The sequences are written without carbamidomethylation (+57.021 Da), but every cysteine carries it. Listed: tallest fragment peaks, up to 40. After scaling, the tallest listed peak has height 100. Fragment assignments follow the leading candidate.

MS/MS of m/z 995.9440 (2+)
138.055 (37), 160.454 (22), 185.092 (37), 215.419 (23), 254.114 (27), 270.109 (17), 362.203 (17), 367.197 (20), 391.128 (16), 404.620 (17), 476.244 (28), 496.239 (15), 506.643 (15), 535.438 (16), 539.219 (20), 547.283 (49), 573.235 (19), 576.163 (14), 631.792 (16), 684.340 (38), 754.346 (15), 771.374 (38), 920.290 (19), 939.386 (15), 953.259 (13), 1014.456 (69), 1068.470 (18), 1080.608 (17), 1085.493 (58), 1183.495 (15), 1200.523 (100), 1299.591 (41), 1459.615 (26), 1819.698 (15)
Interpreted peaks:
| m/z | ion |
|---|---|
| 362.20 | y3 |
| 476.24 | y4 |
| 547.28 | y5 |
| 684.34 | y6 |
| 771.37 | y7 |
| 1014.46 | y10 |
| 1085.49 | y11 |
| 1200.52 | y12 |
| 1299.59 | y13 |
| 1459.62 | y14 |
| 754.35 | y7-NH3 |
| 1068.47 | y11-NH3 |
| 1183.50 | y12-NH3 |
| 391.13 | int(TEC) |
Match: LSTTECVDAGGESHANNTK - 99%
Modified residues: only the fixed ones
Matched intensity: 57%
Bond coverage: 10 of 18
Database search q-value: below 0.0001
Protein match: Peroxidasin homolog (PXDN, Q92626)
Protein positions: 1410-1428
Precursor neutral mass: 1989.873 Da
Stretches of unproven order: L1-E5, G10-E12, N17-K19

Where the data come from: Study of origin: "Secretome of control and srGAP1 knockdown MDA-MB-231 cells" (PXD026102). organism=Homo sapiens. Enzymatic digestion was performed using trypsin. Tandem mass spectra were obtained on Q Exactive HF.